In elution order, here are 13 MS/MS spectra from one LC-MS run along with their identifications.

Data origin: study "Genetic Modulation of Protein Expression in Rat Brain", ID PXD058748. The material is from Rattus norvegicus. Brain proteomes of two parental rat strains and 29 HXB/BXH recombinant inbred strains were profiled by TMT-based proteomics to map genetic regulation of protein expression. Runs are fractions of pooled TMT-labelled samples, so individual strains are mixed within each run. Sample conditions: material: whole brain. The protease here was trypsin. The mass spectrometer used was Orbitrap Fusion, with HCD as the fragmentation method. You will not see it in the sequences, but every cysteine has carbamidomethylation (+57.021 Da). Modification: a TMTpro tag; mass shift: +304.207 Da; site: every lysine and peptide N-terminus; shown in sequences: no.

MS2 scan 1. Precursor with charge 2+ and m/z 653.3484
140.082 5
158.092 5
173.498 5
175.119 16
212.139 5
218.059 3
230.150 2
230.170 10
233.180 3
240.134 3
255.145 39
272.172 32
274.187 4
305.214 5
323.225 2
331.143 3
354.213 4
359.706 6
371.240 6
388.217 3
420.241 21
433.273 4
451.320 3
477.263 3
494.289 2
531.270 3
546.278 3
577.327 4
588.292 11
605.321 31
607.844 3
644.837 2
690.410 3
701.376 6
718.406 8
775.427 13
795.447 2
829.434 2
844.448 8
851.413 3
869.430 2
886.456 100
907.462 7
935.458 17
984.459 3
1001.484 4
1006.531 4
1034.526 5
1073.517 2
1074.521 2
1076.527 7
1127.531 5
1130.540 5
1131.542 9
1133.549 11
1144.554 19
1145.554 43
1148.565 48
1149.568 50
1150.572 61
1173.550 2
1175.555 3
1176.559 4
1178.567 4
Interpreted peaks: 158.092 [y1-NH3], 175.119 [y1], 218.059 [GC internal], 255.145 [y2-NH3], 272.172 [y2], 305.214 [cleaved tag], 331.143 [IGC internal], 354.213 [y3-NH3], 371.240 [y3], 420.241 [b1], 477.263 [b2], 531.270 [y4], 577.327 [a3], 588.292 [y5], 605.321 [b3], 644.837 [precursor-NH3++], 690.410 [a4], 701.376 [y6], 718.406 [b4], 775.427 [b5], 829.434 [y7], 869.430 [y8-NH3], 886.456 [y8], 907.462 [a6], 935.458 [b6], 1006.531 [a7], 1034.526 [b7]
Proposed sequence: DGQIGCVPR
Est. probability: 0.99

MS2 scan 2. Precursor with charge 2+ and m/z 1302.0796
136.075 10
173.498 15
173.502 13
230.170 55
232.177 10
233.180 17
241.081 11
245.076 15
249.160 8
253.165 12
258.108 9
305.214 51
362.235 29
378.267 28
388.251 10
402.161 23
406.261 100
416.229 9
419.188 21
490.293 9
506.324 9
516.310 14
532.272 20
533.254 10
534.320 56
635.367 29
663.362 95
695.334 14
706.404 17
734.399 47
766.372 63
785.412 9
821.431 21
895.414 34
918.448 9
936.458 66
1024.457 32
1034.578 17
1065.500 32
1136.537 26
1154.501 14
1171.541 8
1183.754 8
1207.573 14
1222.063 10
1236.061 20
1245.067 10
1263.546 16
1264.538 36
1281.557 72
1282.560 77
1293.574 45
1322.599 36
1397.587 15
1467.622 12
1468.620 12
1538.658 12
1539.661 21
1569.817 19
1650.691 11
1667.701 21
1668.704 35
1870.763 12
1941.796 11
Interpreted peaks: 136.075 [Y immonium], 245.076 [y2-H2O], 258.108 [QE internal], 305.214 [cleaved tag], 378.267 [a1], 402.161 [y3-NH3], 406.261 [b1], 419.188 [y3], 506.324 [a2], 516.310 [b2-H2O], 532.272 [y4], 534.320 [b2], 635.367 [a3], 663.362 [b3], 695.334 [y5], 706.404 [a4], 734.399 [b4], 766.372 [y6], 821.431 [b5], 895.414 [y7], 918.448 [b6-H2O], 936.458 [b6], 1024.457 [y8], 1065.500 [b7], 1136.537 [b8], 1207.573 [b9], 1263.546 [y10-H2O], 1264.538 [y10-NH3], 1281.557 [y10], 1282.560 [y10 iso1], 1293.574 [precursor-NH3++], 1322.599 [b10], 1467.622 [y12], 1468.620 [y12 iso1], 1538.658 [y13], 1539.661 [y13 iso1], 1667.701 [y14], 1668.704 [y14 iso1]
Proposed sequence: TQEASDEAADQEEEAYLRED
Est. probability: 0.99

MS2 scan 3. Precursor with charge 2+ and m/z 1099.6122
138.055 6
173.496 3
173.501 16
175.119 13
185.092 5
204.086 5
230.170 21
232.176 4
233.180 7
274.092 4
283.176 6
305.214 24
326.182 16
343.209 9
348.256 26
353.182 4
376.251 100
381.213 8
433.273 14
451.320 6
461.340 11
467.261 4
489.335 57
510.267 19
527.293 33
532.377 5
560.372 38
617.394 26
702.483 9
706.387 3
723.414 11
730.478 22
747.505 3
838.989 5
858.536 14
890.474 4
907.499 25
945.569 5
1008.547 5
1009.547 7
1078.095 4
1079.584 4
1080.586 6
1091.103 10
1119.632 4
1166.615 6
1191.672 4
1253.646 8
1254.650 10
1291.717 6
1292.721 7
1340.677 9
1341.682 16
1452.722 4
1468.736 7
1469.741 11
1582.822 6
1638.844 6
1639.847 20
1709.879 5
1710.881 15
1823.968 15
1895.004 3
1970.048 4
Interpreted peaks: 175.119 [y1], 185.092 [PS internal], 305.214 [cleaved tag], 326.182 [y3-NH3], 343.209 [y3], 348.256 [a1], 353.182 [PSPA internal], 376.251 [b1], 381.213 [PSPV internal], 461.340 [a2], 489.335 [b2], 510.267 [y5-NH3], 527.293 [y5], 532.377 [a3], 560.372 [b3], 617.394 [b4], 702.483 [a5], 706.387 [y7-NH3], 723.414 [y7], 730.478 [b5], 858.536 [b6], 890.474 [y9-NH3], 907.499 [y9], 945.569 [b7], 1008.547 [y10], 1079.584 [y11], 1091.103 [precursor-NH3++], 1119.632 [b9], 1166.615 [y12], 1253.646 [y13], 1254.650 [y13 iso1], 1291.717 [b11], 1292.721 [b11 iso1], 1340.677 [y14], 1468.736 [y15], 1469.741 [y15 iso1], 1638.844 [y17], 1709.879 [y18]
Proposed sequence: ALAGLQSSSATPSPVPSPAR
Est. probability: 0.99

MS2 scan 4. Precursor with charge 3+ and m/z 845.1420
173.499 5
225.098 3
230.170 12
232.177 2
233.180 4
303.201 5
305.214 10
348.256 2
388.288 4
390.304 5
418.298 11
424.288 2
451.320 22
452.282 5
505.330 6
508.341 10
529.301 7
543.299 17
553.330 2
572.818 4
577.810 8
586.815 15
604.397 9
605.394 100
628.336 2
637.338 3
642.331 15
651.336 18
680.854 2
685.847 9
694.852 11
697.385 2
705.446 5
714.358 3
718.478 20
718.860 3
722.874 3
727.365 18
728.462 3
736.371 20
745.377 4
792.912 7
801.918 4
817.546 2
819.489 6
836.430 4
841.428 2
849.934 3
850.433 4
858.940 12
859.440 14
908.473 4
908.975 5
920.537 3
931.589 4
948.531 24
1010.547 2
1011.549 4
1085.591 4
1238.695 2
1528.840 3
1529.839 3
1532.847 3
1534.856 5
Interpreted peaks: 225.098 [HS internal], 303.201 [y3++], 305.214 [cleaved tag], 390.304 [a1], 418.298 [b1], 451.320 [y1], 505.330 [b2], 508.341 [y2], 543.299 [b7++], 577.810 [b8-H2O++], 586.815 [b8++], 604.397 [b3], 605.394 [y3], 642.331 [b9-H2O++], 651.336 [b9++], 685.847 [b10-H2O++], 694.852 [b10++], 705.446 [b4], 718.478 [y4], 736.371 [b11-H2O++], 745.377 [b11++], 792.912 [b12-H2O++], 801.918 [b12++], 817.546 [y5], 819.489 [b5], 849.934 [b13-H2O++], 850.433 [b13-NH3++], 858.940 [b13++], 859.440 [b13++ iso1], 908.473 [b14++], 908.975 [b14++ iso1], 920.537 [a6], 931.589 [y6], 948.531 [b6], 1085.591 [b7]
Proposed sequence: ISVTNEHSESTLNVLPGK
Est. probability: 0.99

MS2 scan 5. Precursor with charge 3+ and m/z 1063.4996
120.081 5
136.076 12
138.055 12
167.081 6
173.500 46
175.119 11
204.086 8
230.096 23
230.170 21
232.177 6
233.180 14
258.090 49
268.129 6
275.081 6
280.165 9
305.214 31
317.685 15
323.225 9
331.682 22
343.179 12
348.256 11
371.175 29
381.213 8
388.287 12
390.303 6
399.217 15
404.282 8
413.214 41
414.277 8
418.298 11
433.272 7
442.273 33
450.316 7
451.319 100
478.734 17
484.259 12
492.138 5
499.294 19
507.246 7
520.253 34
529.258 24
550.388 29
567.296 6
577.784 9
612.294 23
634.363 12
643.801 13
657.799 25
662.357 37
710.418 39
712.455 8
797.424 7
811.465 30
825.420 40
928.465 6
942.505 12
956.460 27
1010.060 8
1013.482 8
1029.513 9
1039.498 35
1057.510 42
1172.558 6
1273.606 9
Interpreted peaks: 136.076 [Y immonium], 230.096 [PC-CO internal], 258.090 [PC internal], 275.081 [NC internal], 305.214 [cleaved tag], 331.682 [b3++], 371.175 [PCI internal], 413.214 [b4++], 414.277 [a1], 442.273 [b1], 451.319 [y1], 478.734 [b5++], 484.259 [PCIL internal], 492.138 [CTDD internal], 499.294 [b2], 520.253 [b6-H2O++], 529.258 [b6++], 550.388 [y2], 577.784 [b7++], 634.363 [a3], 657.799 [b8++], 662.357 [b3], 710.418 [y3], 797.424 [a4], 811.465 [y4], 825.420 [b4], 928.465 [a5], 942.505 [y5], 956.460 [b5], 1029.513 [a6], 1039.498 [b6-H2O], 1057.510 [b6], 1172.558 [y7], 1273.606 [y8]
Proposed sequence: HGYYMTPCILTNCTDDMTCVK
Est. probability: 0.99

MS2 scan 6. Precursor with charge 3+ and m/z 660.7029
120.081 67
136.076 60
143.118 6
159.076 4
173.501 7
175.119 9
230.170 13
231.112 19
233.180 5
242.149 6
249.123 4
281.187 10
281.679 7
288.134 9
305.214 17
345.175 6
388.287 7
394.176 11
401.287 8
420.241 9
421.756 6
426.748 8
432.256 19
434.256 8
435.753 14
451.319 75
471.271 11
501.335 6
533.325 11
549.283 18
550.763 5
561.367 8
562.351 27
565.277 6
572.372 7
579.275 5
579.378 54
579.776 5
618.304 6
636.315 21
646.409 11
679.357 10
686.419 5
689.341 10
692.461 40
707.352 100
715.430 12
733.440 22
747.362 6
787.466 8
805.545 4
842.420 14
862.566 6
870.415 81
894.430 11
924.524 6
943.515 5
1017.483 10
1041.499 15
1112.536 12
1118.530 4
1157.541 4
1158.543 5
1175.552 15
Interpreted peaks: 120.081 [F immonium], 136.076 [Y immonium], 159.076 [SA internal], 231.112 [FT-H2O internal], 242.149 [LQ internal], 249.123 [FT internal], 281.679 [y2-NH3++], 305.214 [cleaved tag], 434.256 [b1], 451.319 [y1], 549.283 [b2], 561.367 [y2-H2O], 562.351 [y2-NH3], 579.378 [y2], 618.304 [b3-H2O], 636.315 [b3], 679.357 [a4], 689.341 [b4-H2O], 692.461 [y3], 707.352 [b4], 805.545 [y4], 842.420 [a5], 862.566 [y5], 870.415 [b5], 1017.483 [b6], 1118.530 [b7], 1157.541 [b8-H2O], 1158.543 [b8-H2O iso1], 1175.552 [b8]
Proposed sequence: EDSAYFTGILQK
Est. probability: 0.99
Looks chimeric with: DLLSHAFFAEDTGVR, 3+, precursor 661.35. Ions: 175.119 [y1], 432.256 [y4], 533.325 [b2], 646.409 [b3], 733.440 [b4], 747.362 [y7], 894.430 [y8], 1041.499 [y9], 1112.536 [y10]

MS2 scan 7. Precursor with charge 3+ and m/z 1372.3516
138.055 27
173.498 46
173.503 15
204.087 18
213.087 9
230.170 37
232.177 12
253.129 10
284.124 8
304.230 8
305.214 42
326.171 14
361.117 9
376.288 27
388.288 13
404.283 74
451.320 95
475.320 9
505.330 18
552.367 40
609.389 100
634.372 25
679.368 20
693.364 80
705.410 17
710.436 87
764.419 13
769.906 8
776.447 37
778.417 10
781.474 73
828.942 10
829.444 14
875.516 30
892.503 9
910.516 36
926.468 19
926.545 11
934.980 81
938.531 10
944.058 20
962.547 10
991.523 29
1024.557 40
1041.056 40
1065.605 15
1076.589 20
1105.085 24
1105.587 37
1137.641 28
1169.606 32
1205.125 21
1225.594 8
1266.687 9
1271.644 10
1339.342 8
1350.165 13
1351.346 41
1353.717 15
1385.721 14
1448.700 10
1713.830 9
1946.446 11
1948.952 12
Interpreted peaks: 213.087 [PD internal], 284.124 [PEG internal], 305.214 [cleaved tag], 326.171 [PDL internal], 361.117 [EAC internal], 376.288 [a1], 404.283 [b1], 451.320 [y1], 505.330 [b2], 552.367 [y2], 609.389 [y3], 634.372 [b3], 705.410 [b4], 710.436 [y4], 776.447 [b5], 781.474 [y5], 875.516 [b6], 892.503 [y6-H2O], 910.516 [y6], 962.547 [b7], 1024.557 [y7], 1076.589 [b8], 1137.641 [y8], 1266.687 [y9], 1353.717 [y10], 1385.721 [b11-CH4SO], 1713.830 [y13]
Proposed sequence: VTEAAVSNM(+15.99)PEGLTPDLVQEACESELNEATGTK
Est. probability: 0.99

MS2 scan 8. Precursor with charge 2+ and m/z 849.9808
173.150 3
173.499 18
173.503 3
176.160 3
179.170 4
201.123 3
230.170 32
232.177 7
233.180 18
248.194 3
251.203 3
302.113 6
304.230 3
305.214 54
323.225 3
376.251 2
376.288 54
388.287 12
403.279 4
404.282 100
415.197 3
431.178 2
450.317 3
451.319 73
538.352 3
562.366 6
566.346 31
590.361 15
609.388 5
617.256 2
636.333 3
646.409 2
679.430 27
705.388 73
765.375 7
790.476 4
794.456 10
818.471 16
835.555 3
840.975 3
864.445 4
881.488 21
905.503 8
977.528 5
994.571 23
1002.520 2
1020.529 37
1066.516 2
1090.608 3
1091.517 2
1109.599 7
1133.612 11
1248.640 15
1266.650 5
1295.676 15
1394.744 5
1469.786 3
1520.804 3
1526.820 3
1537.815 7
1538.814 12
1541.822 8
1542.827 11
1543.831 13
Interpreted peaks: 201.123 [LS internal], 302.113 [WD internal], 305.214 [cleaved tag], 376.288 [a1], 404.282 [b1], 415.197 [WDL internal], 431.178 [DLSD internal], 451.319 [y1], 562.366 [a2], 566.346 [y2], 590.361 [b2], 679.430 [y3], 705.388 [b3], 790.476 [a4], 794.456 [y4], 818.471 [b4], 840.975 [precursor-H2O++], 881.488 [y5], 905.503 [b5], 994.571 [y6], 1002.520 [b6-H2O], 1020.529 [b6], 1109.599 [y7], 1133.612 [b7], 1248.640 [b8], 1295.676 [y8]
Proposed sequence: VWDLSDIDK
Est. probability: 0.99

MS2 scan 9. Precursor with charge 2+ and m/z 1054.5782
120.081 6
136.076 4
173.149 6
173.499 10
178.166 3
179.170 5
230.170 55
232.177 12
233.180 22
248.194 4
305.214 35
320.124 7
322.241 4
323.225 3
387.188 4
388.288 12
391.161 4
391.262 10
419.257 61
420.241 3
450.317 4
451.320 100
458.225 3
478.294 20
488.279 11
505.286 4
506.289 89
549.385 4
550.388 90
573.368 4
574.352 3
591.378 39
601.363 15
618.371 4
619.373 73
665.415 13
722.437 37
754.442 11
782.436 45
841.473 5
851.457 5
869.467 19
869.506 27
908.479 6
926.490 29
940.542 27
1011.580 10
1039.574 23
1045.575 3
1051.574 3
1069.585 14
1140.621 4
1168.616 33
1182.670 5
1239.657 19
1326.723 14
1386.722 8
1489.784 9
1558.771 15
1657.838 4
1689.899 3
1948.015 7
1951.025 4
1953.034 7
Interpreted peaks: 120.081 [F immonium], 136.076 [Y immonium], 305.214 [cleaved tag], 320.124 [FGD internal], 387.188 [SGLE internal], 391.161 [AFGD internal], 391.262 [a1], 419.257 [b1], 451.320 [y1], 478.294 [a2], 488.279 [b2-H2O], 506.289 [b2], 550.388 [y2], 591.378 [a3], 601.363 [b3-H2O], 619.373 [b3], 665.415 [y3], 722.437 [y4], 754.442 [a4], 782.436 [b4], 841.473 [a5], 851.457 [b5-H2O], 869.467 [b5], 869.506 [y5], 908.479 [b6-H2O], 926.490 [b6], 940.542 [y6], 1011.580 [a7], 1039.574 [b7], 1045.575 [precursor-H2O++], 1051.574 [y7-H2O], 1069.585 [y7], 1140.621 [a8], 1168.616 [b8], 1182.670 [y8], 1239.657 [b9], 1326.723 [y10], 1386.722 [b10], 1489.784 [y11], 1558.771 [b12], 1657.838 [b13], 1689.899 [y13]
Proposed sequence: NSIYSGLEAFGDVK
Est. probability: 0.99

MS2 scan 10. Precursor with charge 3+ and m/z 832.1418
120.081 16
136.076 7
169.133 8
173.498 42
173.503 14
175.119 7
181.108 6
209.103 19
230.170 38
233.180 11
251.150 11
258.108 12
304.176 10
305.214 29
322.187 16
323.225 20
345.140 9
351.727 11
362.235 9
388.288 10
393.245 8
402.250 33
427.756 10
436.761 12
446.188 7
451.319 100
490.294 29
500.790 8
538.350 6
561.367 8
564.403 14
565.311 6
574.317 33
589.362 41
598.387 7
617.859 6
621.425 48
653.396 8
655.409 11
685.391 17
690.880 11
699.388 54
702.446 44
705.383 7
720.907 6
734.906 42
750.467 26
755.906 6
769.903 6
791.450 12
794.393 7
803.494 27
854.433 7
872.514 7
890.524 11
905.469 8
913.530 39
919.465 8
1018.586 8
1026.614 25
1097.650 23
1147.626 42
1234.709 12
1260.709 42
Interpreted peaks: 136.076 [Y immonium], 181.108 [HA-CO internal], 209.103 [HA internal], 251.150 [LH internal], 258.108 [QE internal], 305.214 [cleaved tag], 322.187 [LHA internal], 345.140 [SQE internal], 362.235 [b1], 446.188 [TSQE internal], 451.319 [y1], 490.294 [b2], 561.367 [a3], 564.403 [y2], 589.362 [b3], 617.859 [y8++], 621.425 [y3], 690.880 [b10-NH3++], 699.388 [b10++], 702.446 [b4], 734.906 [b11++], 750.467 [y4], 791.450 [b12++], 803.494 [b5], 872.514 [b6-H2O], 890.524 [b6], 913.530 [y5], 1018.586 [b7], 1026.614 [y6], 1097.650 [y7], 1147.626 [b8], 1234.709 [y8], 1260.709 [b9]
Proposed sequence: GQVLTSQELHALYEGLK
Est. probability: 0.99

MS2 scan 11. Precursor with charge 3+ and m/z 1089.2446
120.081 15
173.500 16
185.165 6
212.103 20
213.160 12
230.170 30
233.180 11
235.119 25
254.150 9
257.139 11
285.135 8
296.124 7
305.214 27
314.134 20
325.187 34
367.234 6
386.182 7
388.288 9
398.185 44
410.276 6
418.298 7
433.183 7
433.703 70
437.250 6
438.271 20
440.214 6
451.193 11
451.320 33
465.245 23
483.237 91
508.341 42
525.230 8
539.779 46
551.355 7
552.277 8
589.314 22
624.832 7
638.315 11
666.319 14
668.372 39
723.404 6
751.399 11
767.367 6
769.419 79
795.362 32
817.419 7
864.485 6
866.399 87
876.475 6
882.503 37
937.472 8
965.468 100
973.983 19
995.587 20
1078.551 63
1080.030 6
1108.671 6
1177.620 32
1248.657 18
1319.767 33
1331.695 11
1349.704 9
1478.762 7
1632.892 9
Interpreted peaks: 120.081 [F immonium], 185.165 [VL-CO internal], 212.103 [PN internal], 213.160 [VL internal], 235.119 [HP internal], 257.139 [FH-CO internal], 285.135 [FH internal], 296.124 [PTD-H2O internal], 305.214 [cleaved tag], 314.134 [PTD internal], 325.187 [PNL internal], 386.182 [TFH internal], 437.250 [a1], 438.271 [PNLL internal], 440.214 [DPNL internal], 451.193 [HPTD internal], 451.320 [y1], 465.245 [b1], 483.237 [TFHP internal], 508.341 [y2], 525.230 [PTDPN internal], 551.355 [PNLLI internal], 552.277 [b2], 638.315 [PTDPNL internal], 666.319 [b3], 668.372 [y3], 767.367 [a4], 769.419 [y4], 795.362 [b4], 817.419 [b12++], 864.485 [y5-H2O], 866.399 [b5], 876.475 [y13-H2O++], 882.503 [y5], 937.472 [a6], 965.468 [b6], 973.983 [b15++], 995.587 [y6], 1078.551 [b7], 1108.671 [y7], 1177.620 [b8], 1248.657 [b9], 1319.767 [y9], 1331.695 [b10-H2O], 1349.704 [b10], 1478.762 [b11-H2O], 1632.892 [y12]
Proposed sequence: CSNEAVLVATFHPTDPNLLITCGK
Est. probability: 0.99

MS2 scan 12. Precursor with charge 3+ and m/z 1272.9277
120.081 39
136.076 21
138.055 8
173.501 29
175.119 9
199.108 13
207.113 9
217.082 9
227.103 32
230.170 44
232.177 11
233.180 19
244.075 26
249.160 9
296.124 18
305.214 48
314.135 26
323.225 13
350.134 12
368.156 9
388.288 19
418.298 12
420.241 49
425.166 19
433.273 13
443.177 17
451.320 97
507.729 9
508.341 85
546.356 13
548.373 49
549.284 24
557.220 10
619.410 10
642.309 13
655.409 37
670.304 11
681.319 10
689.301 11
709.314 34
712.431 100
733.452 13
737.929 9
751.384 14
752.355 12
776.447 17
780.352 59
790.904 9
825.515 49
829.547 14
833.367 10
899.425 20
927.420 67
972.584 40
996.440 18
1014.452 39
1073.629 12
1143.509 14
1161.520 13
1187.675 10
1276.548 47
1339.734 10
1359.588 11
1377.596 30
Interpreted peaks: 120.081 [F immonium], 136.076 [Y immonium], 199.108 [TP internal], 217.082 [DT internal], 227.103 [PE internal], 296.124 [DTP-H2O internal], 305.214 [cleaved tag], 314.135 [DTP internal], 350.134 [SFD internal], 420.241 [b1], 443.177 [DTPE internal], 451.320 [y1], 508.341 [y2], 549.284 [b2], 557.220 [PESEGG internal], 655.409 [y3], 681.319 [a3], 709.314 [b3], 712.431 [y4], 752.355 [a4], 780.352 [b4], 825.515 [y5], 899.425 [a5], 927.420 [b5], 972.584 [y6], 996.440 [b6-H2O], 1014.452 [b6], 1073.629 [y7], 1143.509 [b7-H2O], 1161.520 [b7], 1187.675 [y8], 1276.548 [b8], 1359.588 [b9-H2O], 1377.596 [b9]
Proposed sequence: DECAFSFDTPESEGGLYICM(+15.99)NTFLGFGK
Est. probability: 0.99

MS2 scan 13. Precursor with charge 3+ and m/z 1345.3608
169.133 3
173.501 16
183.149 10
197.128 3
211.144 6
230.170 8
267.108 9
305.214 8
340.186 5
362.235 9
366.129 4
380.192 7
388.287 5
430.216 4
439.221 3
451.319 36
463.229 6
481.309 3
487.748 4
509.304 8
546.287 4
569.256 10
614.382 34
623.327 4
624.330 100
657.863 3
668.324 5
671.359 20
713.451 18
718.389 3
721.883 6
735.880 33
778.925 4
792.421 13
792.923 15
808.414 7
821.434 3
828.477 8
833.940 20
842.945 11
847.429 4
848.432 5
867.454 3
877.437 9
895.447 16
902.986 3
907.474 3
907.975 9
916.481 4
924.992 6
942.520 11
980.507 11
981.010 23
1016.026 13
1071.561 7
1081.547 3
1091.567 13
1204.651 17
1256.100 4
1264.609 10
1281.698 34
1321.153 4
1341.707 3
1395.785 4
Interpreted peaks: 169.133 [PV-CO internal], 183.149 [LP-CO internal], 197.128 [PV internal], 211.144 [LP internal], 267.108 [HE internal], 305.214 [cleaved tag], 340.186 [PIE internal], 362.235 [b1], 366.129 [SYD internal], 380.192 [LHE internal], 451.319 [y1], 481.309 [a2], 509.304 [b2], 569.256 [PIEND internal], 614.382 [y2], 624.330 [b3], 668.324 [PIENDV internal], 671.359 [b10++], 713.451 [y3], 735.880 [b11++], 792.421 [b12++], 792.923 [b12++ iso1], 808.414 [b5], 828.477 [y4], 833.940 [b13-H2O++], 842.945 [b13++], 867.454 [a6], 877.437 [b6-H2O], 895.447 [b6], 907.474 [b14-H2O++], 916.481 [b14++], 942.520 [y5], 980.507 [b15++], 981.010 [b15++ iso1], 1016.026 [b16++], 1071.561 [y6], 1081.547 [b17++], 1091.567 [b8], 1204.651 [b9], 1281.698 [y8], 1341.707 [b10]
Proposed sequence: GFDPSSPVLHELTFQAMSYDLLPIENDVYK
Est. probability: 0.99